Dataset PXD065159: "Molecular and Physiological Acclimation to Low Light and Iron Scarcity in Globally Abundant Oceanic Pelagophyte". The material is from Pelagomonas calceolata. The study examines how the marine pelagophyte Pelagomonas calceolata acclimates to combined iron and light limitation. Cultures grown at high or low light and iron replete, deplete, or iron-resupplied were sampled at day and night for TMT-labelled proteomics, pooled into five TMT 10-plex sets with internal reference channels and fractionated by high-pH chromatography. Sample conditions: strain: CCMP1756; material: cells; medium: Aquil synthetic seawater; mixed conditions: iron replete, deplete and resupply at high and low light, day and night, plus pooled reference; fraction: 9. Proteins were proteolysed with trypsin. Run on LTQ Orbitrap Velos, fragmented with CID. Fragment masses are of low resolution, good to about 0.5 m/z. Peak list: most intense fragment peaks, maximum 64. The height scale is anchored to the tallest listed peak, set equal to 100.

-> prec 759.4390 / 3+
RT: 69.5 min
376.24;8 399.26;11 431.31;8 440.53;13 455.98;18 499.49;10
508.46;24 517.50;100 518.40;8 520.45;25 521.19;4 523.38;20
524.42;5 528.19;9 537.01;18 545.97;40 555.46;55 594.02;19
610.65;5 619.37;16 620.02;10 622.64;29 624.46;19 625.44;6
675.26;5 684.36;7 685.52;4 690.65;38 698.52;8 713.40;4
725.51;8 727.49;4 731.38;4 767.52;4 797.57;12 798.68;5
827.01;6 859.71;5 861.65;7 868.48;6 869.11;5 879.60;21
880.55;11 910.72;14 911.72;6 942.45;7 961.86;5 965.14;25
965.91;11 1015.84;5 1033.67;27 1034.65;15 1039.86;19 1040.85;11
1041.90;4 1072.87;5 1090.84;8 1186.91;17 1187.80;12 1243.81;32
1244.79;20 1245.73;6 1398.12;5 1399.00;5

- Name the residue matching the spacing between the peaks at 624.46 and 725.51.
  Gap of 101.05 observed, consistent with residue mass 101.05 for threonine (T).

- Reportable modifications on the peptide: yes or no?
  Yes, it is modified: a TMT 6/10/11-plex tag on the N-terminus and a TMT 6/10/11-plex tag on K18.

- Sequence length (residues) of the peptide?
  Length: 18 residues.

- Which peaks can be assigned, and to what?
  y1 +K(+229.16) 376.24; y2 +F 523.38; y3 +T 624.46; y4 +T 725.51; y6 +PG 879.60; y6++ 440.53; y8 +PG 1033.67; y8++ 517.50; y9++ +G 545.97; y10++ +F 619.37; b5 698.52; b6 +V 797.57; b7 +I 910.72; b7++ 455.98; b8 +E 1039.86; b8++ 520.45; b9 +F 1186.91; b9++ 594.02; b10 +G 1243.81; b10++ 622.64; b15++ 827.01; y6-H2O 861.65; y9-H2O++ 537.01; b12-H2O++ 690.65; b14-H2O++ 767.52; y2 M+1 524.42; y3 M+1 625.44; b6 M+1 798.68; y6 M+1 880.55; b7 M+1 911.72; y8 M+1 1034.65; b8 M+1 1040.85; b9 M+1 1187.80; b10 M+1 1244.79

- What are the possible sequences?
  (+229.16)-LAGLNVIEFGPGPGTTFK(+229.16)
How sure: confident, 99%
Also possible: nothing close

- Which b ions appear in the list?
  b5, b6, b7, b8, b9, b10 and b15.

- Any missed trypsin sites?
  There are none.

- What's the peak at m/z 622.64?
  The peak at m/z 622.64 belongs to b10++, i.e. the first 10 residues (LAGLNVIEFG), charge 2+.